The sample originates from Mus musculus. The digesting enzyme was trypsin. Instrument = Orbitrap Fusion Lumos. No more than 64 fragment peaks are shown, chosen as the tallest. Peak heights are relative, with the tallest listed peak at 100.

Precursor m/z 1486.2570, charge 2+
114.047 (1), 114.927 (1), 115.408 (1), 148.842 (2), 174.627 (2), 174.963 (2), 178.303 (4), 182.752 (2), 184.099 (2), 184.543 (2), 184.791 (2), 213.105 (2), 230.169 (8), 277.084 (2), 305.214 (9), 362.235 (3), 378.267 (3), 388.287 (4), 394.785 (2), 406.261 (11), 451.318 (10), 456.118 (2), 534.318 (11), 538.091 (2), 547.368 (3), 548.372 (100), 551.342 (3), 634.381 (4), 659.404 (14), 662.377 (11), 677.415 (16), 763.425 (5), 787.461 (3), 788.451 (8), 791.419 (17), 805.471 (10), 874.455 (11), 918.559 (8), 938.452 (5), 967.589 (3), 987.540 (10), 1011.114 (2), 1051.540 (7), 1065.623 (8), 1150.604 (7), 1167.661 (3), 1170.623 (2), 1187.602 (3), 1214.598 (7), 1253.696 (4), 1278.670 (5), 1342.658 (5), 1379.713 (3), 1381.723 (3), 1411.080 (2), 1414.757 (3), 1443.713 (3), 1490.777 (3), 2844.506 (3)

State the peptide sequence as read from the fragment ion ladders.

Given a precursor m/z of 1486.2570 and a charge of 2+, the neutral mass equals 2970.499 Da.

The y-ion series, read from the C-terminus, with a start of 19.018 (water plus a proton):
y1 451.318: +432.300 = K(+304.21)
y2 548.372: +97.054 = P
y3 677.415: +129.043 = E
y4 805.471: +128.056 = Q
y5 918.559: +113.088 = L/I
y6 1065.623: +147.064 = F
y8 1253.696: +188.073 = a gap that may be G + M, or S + T (this step gives no order)
From the last y ion to the intact peptide (MH+): 1717.81 = an unresolved gap

Reading from the N-terminal end, the b series starts at a proton (1.007):
b1 406.261: +405.254 = T with the terminal +304.21
b2 534.318: +128.057 = Q
b3 662.377: +128.059 = Q
b4 791.419: +129.042 = E
b5 938.452: +147.033 = M(+15.99)
b6 1051.540: +113.088 = L/I
b7 1214.598: +163.058 = Y
b8 1342.658: +128.060 = Q
b9 1443.713: +101.055 = T

Across the two ladders, b 1443.713 to the complement of y 1253.696: 275.11 = a gap that may be M(+15.99) + Q (this step gives no order)

Partial sequence: (tmtpro)-TQQEM(ox)LYQT[275.11][188.073]FLQEPK(tmtpro). Leu and Ile weigh the same, so both are written L.

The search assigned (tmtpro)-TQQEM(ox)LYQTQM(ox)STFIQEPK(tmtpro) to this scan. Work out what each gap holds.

Gap 275.11 -> QM(ox) (275.094)
Gap 188.073 -> ST (188.080)
Whole peptide: calculated 2970.496 Da, measured 2970.499.

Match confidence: 99%
Explained peaks: 451.318 = y1+ +K(tmtpro); 548.372 = y2+ +P; 677.415 = y3+ +E; 805.471 = y4+ +Q; 918.559 = y5+ +I; 1065.623 = y6+ +F; 1253.696 = y8+ +ST; 406.261 = b1+ +(tmtpro)-T; 534.318 = b2+ +Q; 662.377 = b3+ +Q; 791.419 = b4+ +E; 938.452 = b5+ +M(ox); 1051.540 = b6+ +L; 1214.598 = b7+ +Y; 1342.658 = b8+ +Q; 1443.713 = b9+ +T; 659.404 = y3-H2O+; 787.461 = y4-H2O+; 788.451 = y4-NH3+; 874.455 = b5-CH4SO+; 987.540 = b6-CH4SO+; 1150.604 = b7-CH4SO+; 1278.670 = b8-CH4SO+; 1379.713 = b9-CH4SO+; 378.267 = a1+; 634.381 = a3+; 763.425 = a4+; 277.084 = int(EM(ox)); 305.214 = tag ion